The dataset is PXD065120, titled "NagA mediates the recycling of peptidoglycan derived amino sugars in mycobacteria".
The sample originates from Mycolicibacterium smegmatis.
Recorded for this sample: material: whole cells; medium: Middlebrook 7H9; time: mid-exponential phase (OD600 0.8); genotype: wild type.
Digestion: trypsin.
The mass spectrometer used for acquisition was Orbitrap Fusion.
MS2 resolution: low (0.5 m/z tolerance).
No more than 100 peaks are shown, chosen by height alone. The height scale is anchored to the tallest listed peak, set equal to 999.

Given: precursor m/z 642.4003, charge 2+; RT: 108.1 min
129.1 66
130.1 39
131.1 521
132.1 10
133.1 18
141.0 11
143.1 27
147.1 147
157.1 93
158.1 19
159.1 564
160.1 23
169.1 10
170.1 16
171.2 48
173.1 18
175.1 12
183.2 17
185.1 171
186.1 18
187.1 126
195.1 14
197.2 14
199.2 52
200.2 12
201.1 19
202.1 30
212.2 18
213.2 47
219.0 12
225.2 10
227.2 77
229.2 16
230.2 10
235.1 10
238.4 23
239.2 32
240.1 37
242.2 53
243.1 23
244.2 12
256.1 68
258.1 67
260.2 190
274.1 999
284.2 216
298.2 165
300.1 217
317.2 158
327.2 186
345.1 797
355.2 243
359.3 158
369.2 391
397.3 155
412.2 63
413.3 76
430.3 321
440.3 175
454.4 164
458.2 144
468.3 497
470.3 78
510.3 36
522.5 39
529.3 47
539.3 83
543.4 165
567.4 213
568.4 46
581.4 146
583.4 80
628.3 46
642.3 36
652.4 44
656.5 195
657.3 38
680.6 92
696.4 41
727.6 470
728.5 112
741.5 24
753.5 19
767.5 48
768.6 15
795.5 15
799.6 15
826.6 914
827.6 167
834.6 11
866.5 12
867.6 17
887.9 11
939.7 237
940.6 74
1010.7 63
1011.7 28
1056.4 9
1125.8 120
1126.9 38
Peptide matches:
1. SADAIVAILAVLK - 99%
Modifications: none; Calculated monoisotopic mass: 1282.7860 Da; Precursor mass error: +0.0 ppm; Intensity explained: 64%; From protein: Linear gramicidin synthetase subunit D (mps2, Q3L891); Residues: 1595-1607; Organism: Mycolicibacterium smegmatis; Precursor neutral mass: 1282.786 Da; Order not fixed by the main ion series: S1-A2
Marked peaks:
ion	m/z
y1 +K	147.1
y2 +L	260.2
y3 +V	359.3
y4 +A	430.3
y5 +L	543.4
y6 +I	656.5
y7 +A	727.6
y8 +V	826.6
y9 +I	939.7
y9^2+	470.3
y10 +A	1010.7
y11 +D	1125.8
b2 +SA	159.1
b3 +D	274.1
b4 +A	345.1
b5 +I	458.2
b7 +VA	628.3
b8 +I	741.5
y1-H2O	129.1
y2-H2O	242.2
y4-H2O	412.2
y4-NH3	413.3
b3-H2O	256.1
b4-H2O	327.2
b5-H2O	440.3
b6-H2O	539.3
a2	131.1
a4	317.2
a6	529.3
y6 M+1	657.3
y7 M+1	728.5
y8 M+1	827.6
y9 M+1	940.6
y10 M+1	1011.7
y11 M+1	1126.9